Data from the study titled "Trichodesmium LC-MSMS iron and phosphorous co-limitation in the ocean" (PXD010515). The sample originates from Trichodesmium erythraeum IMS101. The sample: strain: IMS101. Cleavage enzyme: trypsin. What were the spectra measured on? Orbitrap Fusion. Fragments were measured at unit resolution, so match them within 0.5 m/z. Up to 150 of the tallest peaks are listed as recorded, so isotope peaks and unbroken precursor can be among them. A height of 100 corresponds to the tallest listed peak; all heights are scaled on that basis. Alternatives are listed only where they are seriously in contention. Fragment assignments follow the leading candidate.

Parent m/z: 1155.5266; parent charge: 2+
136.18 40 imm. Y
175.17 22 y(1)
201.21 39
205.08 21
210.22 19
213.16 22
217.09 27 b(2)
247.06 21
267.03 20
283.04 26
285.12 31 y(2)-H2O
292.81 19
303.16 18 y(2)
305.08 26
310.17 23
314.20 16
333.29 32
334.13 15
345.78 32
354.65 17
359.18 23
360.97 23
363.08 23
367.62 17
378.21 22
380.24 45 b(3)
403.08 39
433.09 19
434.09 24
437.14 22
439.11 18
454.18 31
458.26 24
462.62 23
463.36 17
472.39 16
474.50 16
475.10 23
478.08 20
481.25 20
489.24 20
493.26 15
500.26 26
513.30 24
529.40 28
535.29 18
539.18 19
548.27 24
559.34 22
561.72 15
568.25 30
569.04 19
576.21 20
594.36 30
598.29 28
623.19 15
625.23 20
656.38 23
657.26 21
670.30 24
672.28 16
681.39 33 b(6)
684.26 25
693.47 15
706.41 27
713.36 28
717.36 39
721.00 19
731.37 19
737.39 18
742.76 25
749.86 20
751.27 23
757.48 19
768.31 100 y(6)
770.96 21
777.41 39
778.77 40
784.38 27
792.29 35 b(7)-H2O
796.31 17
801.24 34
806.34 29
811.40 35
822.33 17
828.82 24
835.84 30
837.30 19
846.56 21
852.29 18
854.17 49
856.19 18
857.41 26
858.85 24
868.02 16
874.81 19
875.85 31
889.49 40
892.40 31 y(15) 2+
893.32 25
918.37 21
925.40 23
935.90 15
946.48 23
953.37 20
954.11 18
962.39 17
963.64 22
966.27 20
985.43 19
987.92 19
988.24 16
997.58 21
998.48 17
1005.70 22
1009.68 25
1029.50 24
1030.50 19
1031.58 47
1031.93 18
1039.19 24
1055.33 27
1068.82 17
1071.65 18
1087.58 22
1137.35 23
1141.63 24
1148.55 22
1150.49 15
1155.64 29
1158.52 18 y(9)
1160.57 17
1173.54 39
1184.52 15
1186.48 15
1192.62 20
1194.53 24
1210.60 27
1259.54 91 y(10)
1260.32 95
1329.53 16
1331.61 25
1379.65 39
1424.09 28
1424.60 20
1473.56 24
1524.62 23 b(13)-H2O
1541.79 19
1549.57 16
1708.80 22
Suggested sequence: SEYFGPEQITQFDHQEAQR
Est. probability: 0.90
Alternatives: none
Mass error: +1.6 ppm | Matched intensity: 14% | Organism: Trichodesmium erythraeum | Order not fixed by the main ion series: S1-E2, G5-P6, E7-I9, Q11-D13, H14-A17